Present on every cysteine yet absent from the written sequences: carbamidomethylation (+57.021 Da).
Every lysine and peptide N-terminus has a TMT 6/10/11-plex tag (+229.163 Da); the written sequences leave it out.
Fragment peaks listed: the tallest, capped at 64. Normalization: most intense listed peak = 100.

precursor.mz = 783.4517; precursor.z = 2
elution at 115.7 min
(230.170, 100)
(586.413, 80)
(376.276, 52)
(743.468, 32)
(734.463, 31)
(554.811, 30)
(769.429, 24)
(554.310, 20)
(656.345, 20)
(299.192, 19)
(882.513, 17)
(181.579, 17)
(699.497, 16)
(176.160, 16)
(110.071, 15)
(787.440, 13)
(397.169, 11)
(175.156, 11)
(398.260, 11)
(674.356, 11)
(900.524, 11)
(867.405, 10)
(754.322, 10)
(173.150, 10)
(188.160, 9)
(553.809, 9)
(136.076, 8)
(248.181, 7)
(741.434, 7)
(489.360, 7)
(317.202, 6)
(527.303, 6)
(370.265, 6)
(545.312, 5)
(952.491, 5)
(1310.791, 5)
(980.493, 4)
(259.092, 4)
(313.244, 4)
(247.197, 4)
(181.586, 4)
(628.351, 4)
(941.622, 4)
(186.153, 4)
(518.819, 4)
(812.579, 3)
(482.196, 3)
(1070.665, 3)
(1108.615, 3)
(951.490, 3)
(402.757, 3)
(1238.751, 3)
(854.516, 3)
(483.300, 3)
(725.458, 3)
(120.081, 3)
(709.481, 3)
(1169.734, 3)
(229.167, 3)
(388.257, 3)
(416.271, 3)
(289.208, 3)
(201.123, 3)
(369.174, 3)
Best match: S(ph)VEEIIPIK
Confidence in the match: 0.99
Calculated monoisotopic mass: 1564.8883 Da
Mass error: +0.3 ppm
Share of listed intensity explained: 56%
Cleavages seen: 8 of 8
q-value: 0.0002
Taxon: Plasmodium falciparum
Precursor neutral mass: 1564.889 Da
Peaks accounted for:
y1	376.276
y2	489.360
y3	586.413
y4	699.497
y5	812.579
y6	941.622
y7	1070.665
y8	1169.734
b1	397.169
b4	754.322
b5	867.405
b6	980.493
b2-H3PO4	398.260
b3-H3PO4	527.303
b4-H3PO4	656.345
b5-H3PO4	769.429
b6-H3PO4	882.513
a1	369.174
a6	952.491
p-H3PO4(2+)	734.463
internal-EE	259.092
tag ion	230.170

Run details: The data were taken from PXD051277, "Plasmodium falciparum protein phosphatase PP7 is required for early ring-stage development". organism=Plasmodium falciparum 3D7. Sample details: strain: 3D7 DiCre PP7-HA:loxP; material: schizonts (saponin-lysed parasite pellet); medium: RPMI 1640 with Albumax II in human erythrocytes; extract: SMOAC phosphopeptide enrichment, basic reversed-phase fractionation; tmt channels: vehicle (DMSO) vs rapamycin-induced PP7 disruption, 5 each; fraction: fraction 4. The peptides result from digestion with trypsin. MS instrument: Orbitrap Eclipse | fragmentation: HCD.